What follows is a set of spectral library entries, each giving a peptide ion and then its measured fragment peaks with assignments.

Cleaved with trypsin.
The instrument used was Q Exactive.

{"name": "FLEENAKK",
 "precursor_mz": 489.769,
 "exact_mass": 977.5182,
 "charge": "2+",
 "mz": [110.072,120.081,129.067,129.103,130.087,136.076,147.113,158.093,175.120,200.103,200.140,203.103,205.102,215.139,233.165,241.082,243.134,261.160,275.208,297.154,301.129,346.247,355.126,373.136,373.703,426.162,443.106,444.170,446.272,460.285,589.328,608.279,609.335,700.364,718.374,736.378,781.378,831.459,843.393,974.559],
 "intensity": [185,1000,14,415,61,58,91,16,62,14,48,17,21,18,319,21,20,45,58,15,14,14,80,14,17,26,27,13,51,27,19,44,95,29,242,70,20,58,19,17],
 "assignment": ["","F immonium","","y1-H2O","y1-NH3","","y1","","","","int AK","","","int LE-CO","a2","","int LE","b2","y2","","","y3","int EEN-H2O","int EEN","","","","int EENA","","y4","y5","","","y6-H2O","y6","","","y7","",""]}
Confidence: 0.99

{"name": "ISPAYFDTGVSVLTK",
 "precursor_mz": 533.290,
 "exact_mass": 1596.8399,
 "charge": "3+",
 "mz": [120.081,129.103,130.087,136.076,141.103,147.113,159.114,169.098,173.129,175.119,185.092,187.109,187.144,189.087,201.124,207.114,215.139,226.120,230.150,235.108,239.096,248.161,256.129,263.103,280.166,283.144,285.228,299.062,325.187,330.177,332.161,361.246,371.240,443.115,451.235,460.315,547.348,594.256,646.414,703.435],
 "intensity": [1000,398,117,348,313,188,140,471,203,81,70,149,346,42,144,54,98,89,87,77,142,324,157,149,44,63,57,54,79,47,218,276,53,46,46,47,372,116,52,174],
 "assignment": ["F immonium","y1-H2O","y1-NH3","Y immonium","int PA-CO","y1","int VS-CO","int PA","a2","","int SP","int VS","int LT-CO","","b2","int AY-CO","int LT","","y2-H2O","int AY","","y2","int SPA","int FD","b3-H2O","","","","","","int PAY","y3","","","","y4","y5","int PAYFD","y6","y7"]}
Confidence: 0.99

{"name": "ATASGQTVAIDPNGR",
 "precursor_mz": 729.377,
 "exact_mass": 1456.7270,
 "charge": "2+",
 "mz": [113.704,114.881,122.117,129.103,130.087,147.114,155.082,159.077,169.464,173.092,175.120,191.501,208.572,226.120,273.120,326.514,351.276,426.215,443.238,451.427,558.262,572.272,653.309,671.340,707.219,742.383,841.446,942.489,1067.790,1097.443,1214.613],
 "intensity": [18,21,21,107,24,26,109,21,24,54,62,22,24,103,45,25,23,62,1000,30,74,63,33,61,34,288,167,122,43,43,47],
 "assignment": ["","","","","","","b2-H2O","int AS","","b2","y1","","","b3-H2O","int SGQ","","","y4-NH3","y4","","y5","","","y6","","y7","y8","y9","","","y12"]}
Confidence: 0.99

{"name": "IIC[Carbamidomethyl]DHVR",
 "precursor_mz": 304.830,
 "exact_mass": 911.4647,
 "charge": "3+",
 "mz": [102.055,110.072,111.117,112.087,116.016,116.071,119.049,129.103,131.118,133.043,136.076,147.044,156.077,157.134,158.093,175.119,197.128,199.182,209.140,215.139,225.099,230.060,237.135,253.094,274.187,303.214,334.650,335.143,352.163,394.221,395.114,411.246,413.125,491.239,504.296,526.274,651.269,668.291,669.282,686.306],
 "intensity": [32,328,159,46,42,34,67,75,124,167,343,39,32,57,59,541,52,66,68,67,28,50,75,121,259,71,55,170,37,112,72,1000,151,84,70,364,51,63,90,1000],
 "assignment": ["","H immonium","","R-NH3 immonium","","","","","","C(cam) immonium","","","","","y1-NH3","y1","","a2","int HV-CO","","int DH-CO","","int HV","int DH","y2","","y5-H2O(2+)","y5-NH3(2+)","int DHV","y3-NH3","","y3","int C[Carbamidomethyl]DH","","","y4","","y5-H2O","y5-NH3","y5"]}
Confidence: 0.99